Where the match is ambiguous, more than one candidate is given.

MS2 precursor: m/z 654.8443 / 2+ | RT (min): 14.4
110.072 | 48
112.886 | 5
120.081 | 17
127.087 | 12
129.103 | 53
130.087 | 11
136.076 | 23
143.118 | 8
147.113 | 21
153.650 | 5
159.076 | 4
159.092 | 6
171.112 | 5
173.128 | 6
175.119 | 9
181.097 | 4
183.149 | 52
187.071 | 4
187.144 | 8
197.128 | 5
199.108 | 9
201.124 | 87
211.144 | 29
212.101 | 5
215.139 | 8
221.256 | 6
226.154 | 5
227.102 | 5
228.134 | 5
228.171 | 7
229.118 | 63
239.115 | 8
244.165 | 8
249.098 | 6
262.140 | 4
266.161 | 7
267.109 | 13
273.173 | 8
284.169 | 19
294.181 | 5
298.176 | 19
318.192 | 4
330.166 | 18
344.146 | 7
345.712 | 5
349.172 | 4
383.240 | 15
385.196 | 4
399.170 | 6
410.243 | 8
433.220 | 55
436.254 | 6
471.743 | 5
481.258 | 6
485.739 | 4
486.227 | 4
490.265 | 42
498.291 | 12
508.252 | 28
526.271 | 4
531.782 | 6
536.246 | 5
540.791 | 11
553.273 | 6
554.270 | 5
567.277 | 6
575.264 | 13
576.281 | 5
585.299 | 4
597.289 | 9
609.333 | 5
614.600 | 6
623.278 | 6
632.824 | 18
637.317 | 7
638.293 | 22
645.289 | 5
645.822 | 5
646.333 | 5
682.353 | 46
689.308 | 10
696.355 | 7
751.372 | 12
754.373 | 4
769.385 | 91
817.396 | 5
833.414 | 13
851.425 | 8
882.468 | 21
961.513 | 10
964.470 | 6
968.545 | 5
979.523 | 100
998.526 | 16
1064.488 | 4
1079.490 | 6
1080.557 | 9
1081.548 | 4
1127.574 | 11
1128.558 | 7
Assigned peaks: y1 at 147.113, y2 at 284.169, y3 at 383.240, y5 at 585.299, y6 at 682.353, y7 at 769.385, y7^2+ at 385.196, y8 at 882.468, y9 at 979.523, y9^2+ at 490.265, y10^2+ at 540.791, b2 at 229.118, b3 at 330.166, y1-18 at 129.103, y1-17 at 130.087, y2-18 at 266.161, y7-18 at 751.372, y8-17^2+ at 433.220, y9-18 at 961.513, y9-18^2+ at 481.258, y10-18^2+ at 531.782, a2 at 201.124, p-17^2+ at 646.333, int. TP-28 at 171.112, int. TP-18 at 181.097, int. PI-28 at 183.149, int. LT-28 at 187.144, int. LT-18 at 197.128, int. TP at 199.108, int. PI at 211.144, int. LT at 215.139, int. PIS at 298.176, int. PSDVH at 536.246, int. PISPSD at 597.289, H immonium at 110.072
Sequence: DLTPISPSDVHK (confidence 0.99)
Modifications: none
Elemental formula: C57H93N15O20
Calculated monoisotopic mass: 1307.6721 Da
Precursor error: +1.5 ppm
Intensity explained: 64%
Backbone bonds with an ion: 9 of 11
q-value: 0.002
Protein match: ATP-dependent 6-phosphofructokinase subunit beta (PFK2, P16862)
Residues: 453-464
Species: Saccharomyces cerevisiae
Order not shown by the fragments: D1-L2, S8-D9

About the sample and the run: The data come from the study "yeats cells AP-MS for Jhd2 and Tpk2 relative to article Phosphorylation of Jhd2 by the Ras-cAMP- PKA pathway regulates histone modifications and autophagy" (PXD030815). The sample is from Saccharomyces cerevisiae. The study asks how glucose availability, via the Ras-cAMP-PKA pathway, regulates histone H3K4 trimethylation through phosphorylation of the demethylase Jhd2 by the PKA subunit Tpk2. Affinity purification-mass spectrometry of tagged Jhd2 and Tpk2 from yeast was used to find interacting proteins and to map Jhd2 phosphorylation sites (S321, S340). Sample details: material: affinity-purified protein complexes from cell lysate; medium: YPD rich medium; time: grown to OD600 1.0; extract: anti-FLAG or IgG bead affinity purification, on-bead trypsin digest. The protein sample was treated with trypsin for digestion. Instrument: Q Exactive HF (fragmentation by HCD).